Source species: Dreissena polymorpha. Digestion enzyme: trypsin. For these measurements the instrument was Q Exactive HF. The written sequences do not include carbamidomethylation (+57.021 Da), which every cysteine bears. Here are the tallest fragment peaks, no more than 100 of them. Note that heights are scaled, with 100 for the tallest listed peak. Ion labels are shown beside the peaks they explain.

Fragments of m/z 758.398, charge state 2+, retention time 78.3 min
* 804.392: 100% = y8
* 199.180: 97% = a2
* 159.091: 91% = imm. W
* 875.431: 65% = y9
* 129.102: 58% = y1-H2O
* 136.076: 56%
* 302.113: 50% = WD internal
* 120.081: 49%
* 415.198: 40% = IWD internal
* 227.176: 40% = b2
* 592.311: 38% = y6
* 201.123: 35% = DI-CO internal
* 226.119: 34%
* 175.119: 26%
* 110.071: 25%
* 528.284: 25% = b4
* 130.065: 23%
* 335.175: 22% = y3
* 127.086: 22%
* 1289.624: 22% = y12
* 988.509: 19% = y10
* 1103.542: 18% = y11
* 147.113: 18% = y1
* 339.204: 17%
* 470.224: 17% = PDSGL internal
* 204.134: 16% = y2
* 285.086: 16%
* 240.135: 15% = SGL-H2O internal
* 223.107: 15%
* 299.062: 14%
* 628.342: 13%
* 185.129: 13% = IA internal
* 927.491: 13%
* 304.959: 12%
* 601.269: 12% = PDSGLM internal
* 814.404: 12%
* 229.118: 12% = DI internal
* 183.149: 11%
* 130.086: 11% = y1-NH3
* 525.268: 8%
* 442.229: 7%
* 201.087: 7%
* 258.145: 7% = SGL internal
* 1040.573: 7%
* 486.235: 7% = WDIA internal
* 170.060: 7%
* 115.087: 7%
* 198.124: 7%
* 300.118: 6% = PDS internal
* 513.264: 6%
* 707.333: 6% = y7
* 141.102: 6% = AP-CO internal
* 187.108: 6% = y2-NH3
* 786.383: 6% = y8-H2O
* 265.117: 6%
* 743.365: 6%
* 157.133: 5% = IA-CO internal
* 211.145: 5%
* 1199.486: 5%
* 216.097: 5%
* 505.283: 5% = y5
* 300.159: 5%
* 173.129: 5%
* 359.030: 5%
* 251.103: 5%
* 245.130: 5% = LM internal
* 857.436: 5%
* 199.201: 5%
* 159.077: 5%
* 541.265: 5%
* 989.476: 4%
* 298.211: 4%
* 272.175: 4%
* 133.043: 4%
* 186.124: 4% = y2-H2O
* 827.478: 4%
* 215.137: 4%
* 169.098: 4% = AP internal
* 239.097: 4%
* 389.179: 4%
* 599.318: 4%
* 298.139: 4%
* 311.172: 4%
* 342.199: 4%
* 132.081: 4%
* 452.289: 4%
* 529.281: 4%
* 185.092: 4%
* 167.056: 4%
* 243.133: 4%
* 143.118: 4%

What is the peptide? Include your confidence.
- IIWDIAPDSGLMGK, confident, 99%

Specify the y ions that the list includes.
y1, y2, y3, y5, y6, y7, y8, y9, y10, y11 and y12.

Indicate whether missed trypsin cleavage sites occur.
No missed sites.

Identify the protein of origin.
Isochorismatase-like domain-containing protein (DPMN_000926, A0A9D4MGT2), residues 182 to 195.

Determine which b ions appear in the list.
b2 and b4.